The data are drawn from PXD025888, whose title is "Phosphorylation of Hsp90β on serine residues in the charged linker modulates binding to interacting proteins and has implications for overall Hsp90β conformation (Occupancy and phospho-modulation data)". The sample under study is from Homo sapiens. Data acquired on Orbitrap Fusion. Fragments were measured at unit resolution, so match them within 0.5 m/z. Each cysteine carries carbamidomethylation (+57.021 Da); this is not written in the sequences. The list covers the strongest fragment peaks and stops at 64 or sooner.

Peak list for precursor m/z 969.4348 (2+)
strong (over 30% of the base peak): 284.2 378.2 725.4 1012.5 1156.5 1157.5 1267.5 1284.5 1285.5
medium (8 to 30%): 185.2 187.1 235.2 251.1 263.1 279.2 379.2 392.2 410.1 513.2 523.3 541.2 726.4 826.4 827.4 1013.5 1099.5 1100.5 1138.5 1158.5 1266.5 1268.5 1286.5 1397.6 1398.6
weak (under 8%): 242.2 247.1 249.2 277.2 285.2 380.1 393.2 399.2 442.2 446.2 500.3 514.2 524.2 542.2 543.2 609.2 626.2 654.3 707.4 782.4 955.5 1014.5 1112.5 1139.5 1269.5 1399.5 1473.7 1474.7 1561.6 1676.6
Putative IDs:
1. MMDYLQGSGETPQTDVR(+10.01) - confident, 99%
Theoretical neutral mass: 1936.8534 Da; Error: +0.8 ppm; Explained intensity: 75%; Cleavages seen: 14 of 16; From protein: Neutral alpha-glucosidase AB (GANAB, Q14697); Protein positions: 338-354
Annotated peaks: y1 = 185.2, y2 = 284.2, y3 = 399.2, y4 = 500.3, y6 = 725.4, y7 = 826.4, y8 = 955.5, y9 = 1012.5, y10 = 1099.5, y11 = 1156.5, y12 = 1284.5, y13 = 1397.6, b2 = 263.1, b3 = 378.2, b4 = 541.2, b5 = 654.3, b6 = 782.4, b10 = 1112.5, y6-H2O = 707.4, y11-H2O = 1138.5, y12-H2O = 1266.5, b4-H2O = 523.3, a2 = 235.2, a4 = 513.2, a5 = 626.2, b3 13C = 379.2, b4 13C = 542.2, y6 13C = 726.4, y7 13C = 827.4, y9 13C = 1013.5, y10 13C = 1100.5, y11 13C = 1157.5, y12 13C = 1285.5, y13 13C = 1398.6